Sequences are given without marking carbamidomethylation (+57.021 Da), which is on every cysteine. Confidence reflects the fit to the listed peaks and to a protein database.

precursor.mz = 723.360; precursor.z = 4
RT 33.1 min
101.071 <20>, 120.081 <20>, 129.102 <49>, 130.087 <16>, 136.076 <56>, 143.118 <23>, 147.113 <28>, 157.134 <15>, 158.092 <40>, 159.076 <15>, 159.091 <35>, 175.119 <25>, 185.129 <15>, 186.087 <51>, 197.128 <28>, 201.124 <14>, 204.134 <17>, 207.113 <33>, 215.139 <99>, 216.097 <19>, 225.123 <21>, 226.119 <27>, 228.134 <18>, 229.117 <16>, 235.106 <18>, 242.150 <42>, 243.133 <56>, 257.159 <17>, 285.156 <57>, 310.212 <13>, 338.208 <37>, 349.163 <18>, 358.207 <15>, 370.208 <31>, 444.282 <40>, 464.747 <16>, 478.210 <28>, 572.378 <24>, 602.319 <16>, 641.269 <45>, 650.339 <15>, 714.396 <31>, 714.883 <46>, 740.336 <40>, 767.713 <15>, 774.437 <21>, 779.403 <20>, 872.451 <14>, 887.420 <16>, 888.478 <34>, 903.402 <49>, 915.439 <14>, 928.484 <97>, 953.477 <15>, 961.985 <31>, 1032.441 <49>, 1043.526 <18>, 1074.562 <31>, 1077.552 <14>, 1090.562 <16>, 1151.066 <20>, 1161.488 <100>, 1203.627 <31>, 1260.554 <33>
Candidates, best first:
1. ELIAYSQYPRPADSPQWNSDKPSLK (probable, 90%)
PTMs: none; Elemental formula: C130H196N34O41; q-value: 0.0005; Protein: Iduronate 2-sulfatase (IDS, A0A3Q2I943); Location: 457-481
Ion assignments: 147.113: y1; 444.282: y4; 572.378: y5; 774.437: y7; 888.478: y8; 1074.562: y9; 650.339: y11²⁺; 961.985: y17²⁺; 1043.526: y18²⁺; 1151.066: y20²⁺; 767.713: y20³⁺; 243.133: b2; 915.439: b24³⁺; 129.102: y1-H2O; 130.087: y1-NH3; 953.477: y17-NH3²⁺; 225.123: b2-H2O; 338.208: b3-H2O; 1203.627: b10-H2O; 602.319: b10-H2O²⁺; 215.139: a2; 101.071: Q immonium; 136.076: Y immonium; 159.091: W immonium

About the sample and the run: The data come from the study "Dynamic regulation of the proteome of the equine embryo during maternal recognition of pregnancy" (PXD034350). Sample organism: Equus caballus. Recorded for this sample: material: embryo (conceptus). Protease for the digest: trypsin. Instrument: Q Exactive HF (fragmentation by HCD).